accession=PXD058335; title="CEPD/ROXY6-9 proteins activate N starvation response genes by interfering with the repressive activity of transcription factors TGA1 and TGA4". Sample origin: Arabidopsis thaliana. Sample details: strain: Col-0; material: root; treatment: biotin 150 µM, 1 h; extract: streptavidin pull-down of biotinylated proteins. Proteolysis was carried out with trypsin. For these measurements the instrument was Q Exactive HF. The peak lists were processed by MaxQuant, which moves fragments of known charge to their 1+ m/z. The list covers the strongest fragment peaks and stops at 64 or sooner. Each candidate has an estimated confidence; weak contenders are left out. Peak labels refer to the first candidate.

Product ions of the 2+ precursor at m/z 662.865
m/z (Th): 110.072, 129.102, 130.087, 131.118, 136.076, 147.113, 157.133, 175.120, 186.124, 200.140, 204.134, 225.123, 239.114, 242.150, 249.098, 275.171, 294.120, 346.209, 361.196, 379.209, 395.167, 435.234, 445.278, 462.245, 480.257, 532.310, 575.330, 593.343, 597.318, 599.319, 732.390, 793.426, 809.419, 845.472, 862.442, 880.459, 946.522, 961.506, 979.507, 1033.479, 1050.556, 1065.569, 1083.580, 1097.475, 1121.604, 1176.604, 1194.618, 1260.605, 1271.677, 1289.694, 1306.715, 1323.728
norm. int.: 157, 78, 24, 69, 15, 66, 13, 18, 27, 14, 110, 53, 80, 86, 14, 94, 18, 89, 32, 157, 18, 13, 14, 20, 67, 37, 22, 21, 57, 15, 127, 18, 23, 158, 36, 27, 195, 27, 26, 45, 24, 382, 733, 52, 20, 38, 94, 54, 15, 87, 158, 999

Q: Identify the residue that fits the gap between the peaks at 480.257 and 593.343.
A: The gap comes to 113.086. The residue that fits is leucine or isoleucine (L/I), residue mass 113.084.

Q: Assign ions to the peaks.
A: 147.113 y1, 204.134 y2, 275.171 y3, 346.209 y4, 445.278 y5, 532.310 y6, 732.390 y8, 845.472 y9, 946.522 y10, 1083.580 y11, 242.150 b2, 379.209 b3, 480.257 b4, 593.343 b5, 793.426 b7, 880.459 b8, 1050.556 b10, 1121.604 b11, 129.102 y1-H2O, 130.087 y1-NH3, 186.124 y2-H2O, 1065.569 y11-H2O, 1194.618 y12-NH3, 597.318 y12-H2O^2, 225.123 b2-NH3, 361.196 b3-H2O, 462.245 b4-H2O, 575.330 b5-H2O, 862.442 b8-H2O, 961.506 b9-H2O, 239.114 internal HT, 110.072 immonium H

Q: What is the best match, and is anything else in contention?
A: {"LQHTLAESVAAGK": "99%"}

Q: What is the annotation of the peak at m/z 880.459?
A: m/z 880.459, ion b8, the first 8 residues (LQHTLAES), charge 1+.